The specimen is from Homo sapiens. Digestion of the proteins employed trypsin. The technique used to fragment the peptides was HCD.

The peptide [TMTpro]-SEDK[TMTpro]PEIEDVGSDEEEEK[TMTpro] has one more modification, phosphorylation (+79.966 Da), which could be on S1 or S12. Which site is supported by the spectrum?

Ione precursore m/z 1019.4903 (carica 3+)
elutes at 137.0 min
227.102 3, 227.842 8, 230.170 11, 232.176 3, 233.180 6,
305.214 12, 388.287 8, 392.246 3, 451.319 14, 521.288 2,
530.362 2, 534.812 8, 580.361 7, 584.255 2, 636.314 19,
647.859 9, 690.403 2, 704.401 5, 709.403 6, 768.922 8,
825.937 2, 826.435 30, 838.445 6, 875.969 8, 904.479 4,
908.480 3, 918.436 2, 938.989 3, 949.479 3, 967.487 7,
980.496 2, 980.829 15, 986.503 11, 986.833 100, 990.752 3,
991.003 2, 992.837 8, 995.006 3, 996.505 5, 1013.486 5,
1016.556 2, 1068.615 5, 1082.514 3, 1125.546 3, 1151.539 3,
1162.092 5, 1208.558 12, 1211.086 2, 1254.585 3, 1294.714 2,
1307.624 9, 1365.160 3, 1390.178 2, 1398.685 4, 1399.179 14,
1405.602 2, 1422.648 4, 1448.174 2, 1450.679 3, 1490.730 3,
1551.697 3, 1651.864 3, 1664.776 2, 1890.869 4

Evidence: b3 at 636.314, b6++ at 647.859 and b9++ at 826.435. Fits S12. Does not fit S1. The location is S12: [TMTpro]-SEDK[TMTpro]PEIEDVGS[Phospho]DEEEEK[TMTpro].

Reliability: 99%
Annotation:
227.10 → PE internal
305.21 → tag ion
392.25 → b1
451.32 → y1
521.29 → b2
530.36 → K[TMTpro]P internal
534.81 → b4++
580.36 → y2
584.26 → PEIED internal
636.31 → b3
647.86 → b6++
704.40 → b7++
709.40 → y3
768.92 → b8++
826.44 → b9++
838.45 → y4
875.97 → b10++
904.48 → b11++
938.99 → b12-H3PO4++
949.48 → y5-H2O
967.49 → y5
986.83 → p-H3PO4+++
996.51 → b13-H3PO4++
1013.49 → p-H2O+++
1068.62 → b4
1082.51 → y6
1125.55 → b15-H3PO4++
1151.54 → y7-H3PO4
1162.09 → y15-H3PO4++
1208.56 → y8-H3PO4
1211.09 → y15++
1254.59 → b17-H3PO4++
1294.71 → b6
1307.62 → y9-H3PO4
1405.60 → y9
1422.65 → y10-H3PO4
1551.70 → y11-H3PO4
1651.86 → b9
1664.78 → y12-H3PO4
1890.87 → y14-H3PO4